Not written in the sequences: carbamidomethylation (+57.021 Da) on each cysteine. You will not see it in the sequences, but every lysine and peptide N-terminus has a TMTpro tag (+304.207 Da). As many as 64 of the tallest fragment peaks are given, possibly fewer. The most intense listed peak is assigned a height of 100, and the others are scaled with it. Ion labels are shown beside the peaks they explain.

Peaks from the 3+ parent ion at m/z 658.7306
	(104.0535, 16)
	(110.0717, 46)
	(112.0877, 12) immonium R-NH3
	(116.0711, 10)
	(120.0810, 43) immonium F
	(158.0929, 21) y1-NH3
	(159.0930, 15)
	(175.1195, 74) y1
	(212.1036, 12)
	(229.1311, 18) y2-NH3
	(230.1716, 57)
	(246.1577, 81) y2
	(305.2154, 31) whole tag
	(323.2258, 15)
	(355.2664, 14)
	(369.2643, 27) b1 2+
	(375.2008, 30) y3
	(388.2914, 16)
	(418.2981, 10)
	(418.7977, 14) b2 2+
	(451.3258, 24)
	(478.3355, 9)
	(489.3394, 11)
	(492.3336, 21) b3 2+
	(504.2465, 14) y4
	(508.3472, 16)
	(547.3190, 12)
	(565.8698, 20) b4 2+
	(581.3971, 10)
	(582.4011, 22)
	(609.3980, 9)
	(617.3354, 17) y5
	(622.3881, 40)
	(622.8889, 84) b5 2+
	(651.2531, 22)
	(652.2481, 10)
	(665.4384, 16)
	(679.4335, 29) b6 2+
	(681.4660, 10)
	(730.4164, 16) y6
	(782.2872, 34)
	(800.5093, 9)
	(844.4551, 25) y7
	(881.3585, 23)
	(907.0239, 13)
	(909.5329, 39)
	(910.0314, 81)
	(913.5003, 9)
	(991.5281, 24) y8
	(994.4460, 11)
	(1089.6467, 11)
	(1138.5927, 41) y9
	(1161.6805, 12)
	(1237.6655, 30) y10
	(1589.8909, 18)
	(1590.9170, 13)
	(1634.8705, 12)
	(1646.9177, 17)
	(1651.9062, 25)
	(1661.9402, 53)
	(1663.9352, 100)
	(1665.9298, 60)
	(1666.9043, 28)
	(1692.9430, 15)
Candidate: KVFFNILEEAR
Chance of being right: 0.99
Not ruled out: nothing close
Mods: only the fixed ones; Theoretical neutral mass: 1973.1595 Da; Explained intensity: 40%; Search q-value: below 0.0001; Precursor neutral mass: 1973.170 Da

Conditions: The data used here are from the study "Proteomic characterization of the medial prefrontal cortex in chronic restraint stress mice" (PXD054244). The sample under study is from Mus musculus. The sample: material: medial prefrontal cortex. Protease used: trypsin. Instrument of acquisition: Orbitrap Fusion Lumos.